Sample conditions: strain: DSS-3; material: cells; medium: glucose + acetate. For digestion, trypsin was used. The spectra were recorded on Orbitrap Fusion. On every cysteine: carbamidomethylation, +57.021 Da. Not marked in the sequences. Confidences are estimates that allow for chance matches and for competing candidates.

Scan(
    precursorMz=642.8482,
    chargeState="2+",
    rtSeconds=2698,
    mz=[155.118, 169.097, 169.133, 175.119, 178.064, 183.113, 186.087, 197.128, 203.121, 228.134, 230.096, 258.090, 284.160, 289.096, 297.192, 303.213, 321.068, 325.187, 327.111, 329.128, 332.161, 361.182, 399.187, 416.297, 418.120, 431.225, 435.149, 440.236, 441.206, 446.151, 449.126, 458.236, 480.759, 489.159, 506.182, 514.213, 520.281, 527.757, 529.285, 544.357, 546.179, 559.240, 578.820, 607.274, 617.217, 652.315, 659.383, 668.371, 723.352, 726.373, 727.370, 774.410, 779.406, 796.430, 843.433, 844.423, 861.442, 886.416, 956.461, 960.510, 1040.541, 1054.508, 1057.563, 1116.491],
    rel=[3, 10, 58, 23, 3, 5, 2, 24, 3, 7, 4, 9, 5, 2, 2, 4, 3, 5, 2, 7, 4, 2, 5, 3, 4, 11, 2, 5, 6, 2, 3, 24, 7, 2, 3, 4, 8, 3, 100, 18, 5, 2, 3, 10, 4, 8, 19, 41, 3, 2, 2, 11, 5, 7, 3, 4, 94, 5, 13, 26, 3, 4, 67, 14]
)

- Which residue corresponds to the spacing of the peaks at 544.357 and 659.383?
  The peaks are 115.026 apart, matching aspartate (D) with residue mass 115.027.

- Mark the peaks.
  175.119 [y1 +R] | 303.213 [y2 +K] | 416.297 [y3 +I] | 544.357 [y4 +Q] | 659.383 [y5 +D] | 774.410 [y6 +D] | 861.442 [y7 +S] | 431.225 [y7^2+] | 960.510 [y8 +V] | 480.759 [y8^2+] | 1057.563 [y9 +P] | 529.285 [y9^2+] | 578.820 [y10^2+ +V] | 228.134 [b3 +AGV] | 325.187 [b4 +P] | 843.433 [y7-H2O] | 844.423 [y7-NH3] | 1040.541 [y9-NH3] | 520.281 [y9-H2O^2+] | 297.192 [a4] | 169.133 [internal-VP-CO] | 197.128 [internal-VP] | 284.160 [internal-PVS] | 399.187 [internal-PVSD] | 446.151 [internal-SDDQ] | 514.213 [internal-PVSDD]

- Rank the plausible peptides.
  AGVPVSDDQIKR
Estimated probability: 99%
Probable second peptide in the scan: APCCQPLPGER [z=2] - 169.097 [b2] | 329.128 [b3] | 361.182 [y3] | 458.236 [y4] | 489.159 [b4] | 617.217 [b5] | 668.371 [y6] | 796.430 [y7] | 956.461 [y8] | 1116.491 [y9]